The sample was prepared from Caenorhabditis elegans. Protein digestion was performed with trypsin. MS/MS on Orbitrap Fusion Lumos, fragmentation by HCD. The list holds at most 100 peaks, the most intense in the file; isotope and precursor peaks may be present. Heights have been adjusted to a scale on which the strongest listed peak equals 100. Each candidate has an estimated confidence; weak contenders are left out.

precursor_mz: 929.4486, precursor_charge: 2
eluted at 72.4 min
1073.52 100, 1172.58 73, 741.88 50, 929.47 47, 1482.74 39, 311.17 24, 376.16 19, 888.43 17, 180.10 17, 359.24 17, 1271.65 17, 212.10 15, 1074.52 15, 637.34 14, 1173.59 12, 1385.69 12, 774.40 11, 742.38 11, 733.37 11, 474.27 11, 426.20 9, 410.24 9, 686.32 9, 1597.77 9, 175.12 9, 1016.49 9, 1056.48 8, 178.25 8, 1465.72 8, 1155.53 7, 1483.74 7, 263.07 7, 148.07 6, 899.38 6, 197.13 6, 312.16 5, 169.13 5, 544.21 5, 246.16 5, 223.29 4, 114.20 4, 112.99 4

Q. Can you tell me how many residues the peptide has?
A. 16 amino acid residues.

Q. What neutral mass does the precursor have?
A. Neutral mass: 1856.883 Da; formula: (m/z − 1.00728) × 2.

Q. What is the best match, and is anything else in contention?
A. IM[Oxidation]DPNVVGQNHYDIAR (99%)

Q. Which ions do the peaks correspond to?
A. y9 at 1073.52 | y10 at 1172.58 | y13(2+) at 741.88 | y13 at 1482.74 | internal PNV at 311.17 | b3 at 376.16 | y7 at 888.43 | y3 at 359.24 | y11 at 1271.65 | internal PN at 212.10 | y9 iso1 at 1074.52 | y5 at 637.34 | y10 iso1 at 1173.59 | y12 at 1385.69 | y6 at 774.40 | y13(2+) iso1 at 742.38 | y13-17(2+) at 733.37 | y4 at 474.27 | internal DPNV at 426.20 | internal PNVV at 410.24 | b6 at 686.32 | y14 at 1597.77 | y1 at 175.12 | y8 at 1016.49 | y9-17 at 1056.48 | y13-17 at 1465.72 | y13 iso1 at 1483.74 | internal M[Oxidation]D at 263.07 | b2-64 at 197.13 | b3-64 at 312.16 | y2 at 246.16

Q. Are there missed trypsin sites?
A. Missed sites: 0.

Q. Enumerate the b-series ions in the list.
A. b3 and b6.

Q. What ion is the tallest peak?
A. Ion y9 is the peak at m/z 1073.52: the last 9 residues (GQNHYDIAR), charge 1+.

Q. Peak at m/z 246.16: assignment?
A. The peak at m/z 246.16 is the ion y2, which here means the last 2 residues (AR), charge 1+.